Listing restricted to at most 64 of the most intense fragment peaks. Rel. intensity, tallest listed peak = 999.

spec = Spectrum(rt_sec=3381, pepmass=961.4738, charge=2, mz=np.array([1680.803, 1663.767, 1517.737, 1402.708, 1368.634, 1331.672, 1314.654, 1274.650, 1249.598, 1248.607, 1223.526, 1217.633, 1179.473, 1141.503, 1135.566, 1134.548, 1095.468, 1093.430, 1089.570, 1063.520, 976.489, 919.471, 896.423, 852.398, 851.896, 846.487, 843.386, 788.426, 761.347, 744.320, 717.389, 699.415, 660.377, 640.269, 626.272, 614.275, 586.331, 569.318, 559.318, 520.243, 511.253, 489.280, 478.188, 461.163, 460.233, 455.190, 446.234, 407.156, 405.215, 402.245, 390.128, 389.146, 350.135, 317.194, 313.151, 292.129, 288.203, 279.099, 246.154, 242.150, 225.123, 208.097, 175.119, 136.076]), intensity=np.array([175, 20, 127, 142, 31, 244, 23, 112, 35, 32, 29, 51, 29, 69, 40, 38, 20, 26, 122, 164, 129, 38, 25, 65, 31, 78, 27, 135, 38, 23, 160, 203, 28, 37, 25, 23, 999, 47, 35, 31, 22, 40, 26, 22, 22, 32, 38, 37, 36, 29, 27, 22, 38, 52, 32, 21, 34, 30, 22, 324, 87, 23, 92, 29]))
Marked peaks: y1 at 175.119, y2 at 288.203, y3 at 402.245, y4 at 489.280, y5 at 586.331, y6 at 699.415, y7 at 846.487, y9 at 1089.570, y10 at 1217.633, y11 at 1274.650, y12 at 1331.672, y13 at 1402.708, y14 at 1517.737, y15 at 1680.803, b2 at 242.150, b3 at 405.215, b4 at 520.243, b11 at 1223.526, y12-NH3 at 1314.654, y15-NH3 at 1663.767, y16-NH3++ at 896.423, b2-NH3 at 225.123, internal YD at 279.099, internal QY at 292.129, internal YDA at 350.135, internal QYD at 407.156, Imm-Y at 136.076
ID: IQYDAGGQENFLPSNLR [99%]
Molecular formula: C84H128N24O28 | Intensity explained: 66% | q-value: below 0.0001 | Neutral mass: 1920.933 Da | Residues the ladder does not order: I1-Q2, E9-N10

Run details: Sample origin: Maribacter sp. MAR_2009_72. Sample details: strain: MAR_2009_72 (DSM 29384); material: cells; medium: HaHa_100V with 0.3 g/L casamino acids; treatment: galactose; dose: 2 g/L; time: harvest at OD600 0.25. The proteins underwent trypsin digestion. Instrument: Q Exactive HF (fragmentation by HCD).